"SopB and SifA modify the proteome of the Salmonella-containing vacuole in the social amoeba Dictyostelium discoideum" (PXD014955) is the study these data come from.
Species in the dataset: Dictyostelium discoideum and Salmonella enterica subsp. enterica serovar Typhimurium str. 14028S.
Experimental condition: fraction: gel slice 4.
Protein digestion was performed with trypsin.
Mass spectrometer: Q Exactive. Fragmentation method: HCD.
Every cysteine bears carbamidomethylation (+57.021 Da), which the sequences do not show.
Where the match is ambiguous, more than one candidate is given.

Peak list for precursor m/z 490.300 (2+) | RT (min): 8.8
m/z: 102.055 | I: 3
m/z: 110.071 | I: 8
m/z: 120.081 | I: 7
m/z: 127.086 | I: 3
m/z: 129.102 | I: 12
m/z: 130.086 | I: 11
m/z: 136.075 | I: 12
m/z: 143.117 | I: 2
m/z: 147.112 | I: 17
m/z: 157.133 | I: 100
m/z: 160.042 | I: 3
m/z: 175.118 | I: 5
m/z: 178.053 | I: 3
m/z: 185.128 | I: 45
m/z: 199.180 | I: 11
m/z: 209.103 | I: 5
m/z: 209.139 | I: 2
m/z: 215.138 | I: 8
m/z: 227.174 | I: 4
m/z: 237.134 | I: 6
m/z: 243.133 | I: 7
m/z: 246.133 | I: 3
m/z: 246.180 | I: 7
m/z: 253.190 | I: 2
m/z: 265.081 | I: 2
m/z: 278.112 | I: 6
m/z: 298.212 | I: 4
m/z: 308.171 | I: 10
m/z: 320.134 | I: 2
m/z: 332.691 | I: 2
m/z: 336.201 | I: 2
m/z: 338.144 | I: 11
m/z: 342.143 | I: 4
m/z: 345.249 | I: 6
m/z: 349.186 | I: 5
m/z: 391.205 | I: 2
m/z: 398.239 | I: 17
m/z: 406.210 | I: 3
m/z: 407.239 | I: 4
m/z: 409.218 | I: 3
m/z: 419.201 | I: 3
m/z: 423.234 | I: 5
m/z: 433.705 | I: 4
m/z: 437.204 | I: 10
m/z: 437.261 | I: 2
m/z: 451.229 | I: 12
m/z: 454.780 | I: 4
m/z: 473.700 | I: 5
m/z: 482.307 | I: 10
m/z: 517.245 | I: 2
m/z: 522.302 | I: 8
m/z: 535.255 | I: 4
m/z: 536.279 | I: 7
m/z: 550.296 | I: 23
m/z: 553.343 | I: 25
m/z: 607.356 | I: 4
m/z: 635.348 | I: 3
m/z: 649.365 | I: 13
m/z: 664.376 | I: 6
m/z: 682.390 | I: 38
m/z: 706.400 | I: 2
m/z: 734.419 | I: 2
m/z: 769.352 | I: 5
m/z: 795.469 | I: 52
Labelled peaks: y1 (147.112) | y2 (246.180) | y3 (345.249) | y4 (482.307) | y5 (553.343) | y6 (682.390) | y7 (795.469) | y7^2 (398.239) | y8^2 (454.780) | b2 (185.128) | b3 (298.212) | b6 (635.348) | b7 (734.419) | y1-H2O (129.102) | y1-NH3 (130.086) | y6-H2O (664.376) | y6-H2O^2 (332.691) | a2 (157.133) | a6 (607.356) | int(LL-CO) (199.180) | int(AH) (209.103) | int(HV-CO) (209.139) | int(LE-CO) (215.138) | int(LL) (227.174) | int(HV) (237.134) | int(LE) (243.133) | int(AHV) (308.171) | int(EAH-H2O) (320.134) | int(HVV) (336.201) | int(EAH) (338.144) | int(AHVV) (407.239) | int(LEAH) (451.229) | Imm-E (102.055) | Imm-H (110.071)
Top candidate: ALLEAHVVK
ID confidence: 99%
Could also be: none close
Calculated mass: 978.5862 Da
Explained intensity: 74%
Protein's organism: Dictyostelium discoideum
Measured neutral mass: 978.585 Da
Order not fixed by the main ion series: none